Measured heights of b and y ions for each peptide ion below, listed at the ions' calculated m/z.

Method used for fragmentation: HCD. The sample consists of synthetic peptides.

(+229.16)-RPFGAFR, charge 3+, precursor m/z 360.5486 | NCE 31
[
175.119:55 y1
193.639:38 b1 2+
197.116:4 y3 2+
225.627:1 y4 2+
242.166:1 b2 2+
315.700:2 b3 2+
322.187:25 y2
344.211:10 b4 2+
347.687:14 y6 2+
379.729:41 b5 2+
386.271:5 b1
393.224:23 y3
450.246:100 y4
453.263:19 b6 2+
597.314:25 y5
687.414:2 b4
694.367:34 y6
758.451:6 b5
]

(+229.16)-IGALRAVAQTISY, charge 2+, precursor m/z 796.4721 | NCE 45
[
182.081:98 y1
269.113:63 y2
343.254:81 b1
400.276:49 b2
406.271:15 b6 2+
455.805:15 b7 2+
471.313:100 b3
491.324:19 b8 2+
555.353:34 b9 2+
584.397:53 b4
605.877:6 b10 2+
662.419:1 b11 2+
740.498:6 b5
811.535:3 b6
910.604:5 b7
981.641:11 b8
1109.699:5 b9
1210.747:3 b10
1249.690:3 y12
]

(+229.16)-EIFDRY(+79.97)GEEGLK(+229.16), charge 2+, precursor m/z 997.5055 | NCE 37
[
359.213:79 b1
376.276:100 y1
472.297:39 b2
489.360:16 y2
546.381:62 y3
619.365:18 b3
630.813:38 y8 2+
675.424:23 y4
688.326:5 y9 2+
734.392:66 b4
753.329:5 b10 2+
761.861:7 y10 2+
809.871:5 b11 2+
818.403:19 y11 2+
861.488:13 y6
890.493:10 b5
1104.518:14 y7
1260.619:19 y8
1319.587:5 b8
1448.630:5 b9
1522.714:5 y10
1618.735:7 b11
]

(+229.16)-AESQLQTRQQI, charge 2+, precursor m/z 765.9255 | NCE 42
[
132.102:3 y1
301.207:38 b1
430.250:41 b2
517.282:32 b3
544.320:10 y4
572.320:18 b8 2+
636.349:9 b9 2+
645.341:100 b4
700.378:4 b10 2+
758.425:41 b5
773.426:14 y6
886.483:39 b6
987.531:9 b7
1014.569:6 y8
1101.601:23 y9
1230.644:12 y10
]

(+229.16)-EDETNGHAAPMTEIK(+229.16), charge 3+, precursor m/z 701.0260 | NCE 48
[
359.213:21 b1
376.276:54 y1
474.240:69 b2
489.360:32 y2
506.730:12 b7 2+
542.249:3 b8 2+
603.282:45 b3
618.402:11 y3
704.330:31 b4
719.450:15 y4
818.373:53 b5
850.491:7 y5
875.394:100 b6
947.543:10 y6
1012.453:3 b7
1018.580:2 y7
]

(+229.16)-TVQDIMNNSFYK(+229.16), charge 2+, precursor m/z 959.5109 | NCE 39
[
331.218:53 b1
376.276:49 y1
430.286:29 b2
539.339:33 y2
558.345:19 b3
673.372:100 b4
686.407:15 y3
773.440:16 y4
786.456:28 b5
887.482:11 y5
917.496:13 b6
1001.525:13 y6
1031.539:9 b7
1132.566:13 y7
1145.582:6 b8
1232.614:5 b9
1245.650:8 y8
1360.677:4 y9
1379.683:1 b10
1488.735:1 y10
1587.804:2 y11
]

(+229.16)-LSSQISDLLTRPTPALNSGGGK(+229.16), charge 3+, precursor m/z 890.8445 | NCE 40
[
343.254:65 b1
376.276:29 y1
430.286:37 b2
433.297:14 y2
490.319:19 y3
515.298:4 y9 2+
517.318:29 b3
547.340:30 y4
614.348:3 y11 2+
634.372:33 y5
645.377:76 b4
692.399:4 y12 2+
722.422:8 b11 2+
742.923:2 y13 2+
748.415:35 y6
758.461:26 b5
799.465:6 y14 2+
821.472:2 b13 2+
845.493:12 b6
856.007:44 y15 2+
861.499:19 y7
905.517:4 b15 2+
913.520:4 y16 2+
932.536:9 y8
957.036:7 y17 2+
960.520:100 b7
962.059:2 b16 2+
1013.578:6 y18 2+
1019.081:3 b17 2+
1029.589:43 y9
1062.597:2 b18 2+
1073.604:34 b8
1077.608:4 y19 2+
1091.107:3 b19 2+
1121.124:6 y20 2+
1130.637:6 y10
1148.129:2 b21 2+
1164.640:16 y21 2+
1186.688:13 b9
1227.689:33 y11
1287.736:7 b10
1383.791:2 y12
1443.837:3 b11
1597.922:3 y14
1711.006:3 y15
1913.065:3 y17
]

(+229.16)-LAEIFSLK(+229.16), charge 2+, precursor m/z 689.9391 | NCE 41
[
343.254:67 b1
376.276:63 y1
414.291:44 b2
489.360:24 y2
543.334:100 b3
576.392:35 y3
656.418:37 b4
723.460:30 y4
803.486:20 b5
836.544:13 y5
890.518:16 b6
965.587:8 y6
1003.603:3 b7
1036.624:15 y7
]

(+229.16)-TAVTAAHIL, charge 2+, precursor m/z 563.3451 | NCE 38
[
245.186:3 y2
331.218:2 b1
382.245:4 y3
402.255:4 b2
441.256:25 b7 2+
497.798:2 b8 2+
501.323:9 b3
602.371:14 b4
673.408:41 b5
744.445:100 b6
881.504:2 b7
]